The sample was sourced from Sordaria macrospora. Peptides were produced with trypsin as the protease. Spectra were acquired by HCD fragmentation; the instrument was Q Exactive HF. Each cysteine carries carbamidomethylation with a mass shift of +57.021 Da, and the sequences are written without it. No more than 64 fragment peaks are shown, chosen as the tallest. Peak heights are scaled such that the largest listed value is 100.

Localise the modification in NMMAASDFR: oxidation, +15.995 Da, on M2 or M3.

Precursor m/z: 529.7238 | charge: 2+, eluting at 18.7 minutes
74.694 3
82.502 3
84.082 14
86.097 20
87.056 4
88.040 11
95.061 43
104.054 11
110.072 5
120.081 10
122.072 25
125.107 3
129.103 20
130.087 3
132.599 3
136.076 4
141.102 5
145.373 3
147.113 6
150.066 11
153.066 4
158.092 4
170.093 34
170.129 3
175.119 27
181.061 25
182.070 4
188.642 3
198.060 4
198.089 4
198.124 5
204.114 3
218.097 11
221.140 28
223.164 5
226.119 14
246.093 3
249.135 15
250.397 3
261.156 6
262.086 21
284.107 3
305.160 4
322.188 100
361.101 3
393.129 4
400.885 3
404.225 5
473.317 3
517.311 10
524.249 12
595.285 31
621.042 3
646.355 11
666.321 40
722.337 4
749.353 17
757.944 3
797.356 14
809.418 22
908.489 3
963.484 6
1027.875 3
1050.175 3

b2+ at 262.086 and y7+ at 797.356: consistent with M2, not with M3. It is on M2, making the peptide NM[Oxidation]MAASDFR.

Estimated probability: 0.98
Fragment matches: 87.056: a1+; 88.040: D immonium; 104.054: M immonium; 120.081: F immonium; 158.092: y1-NH3+; 175.119: y1+; 198.089: b2-CH4SO+; 262.086: b2+; 305.160: y2-NH3+; 322.188: y2+; 393.129: b3+; 524.249: y4+; 595.285: y5+; 666.321: y6+; 797.356: y7+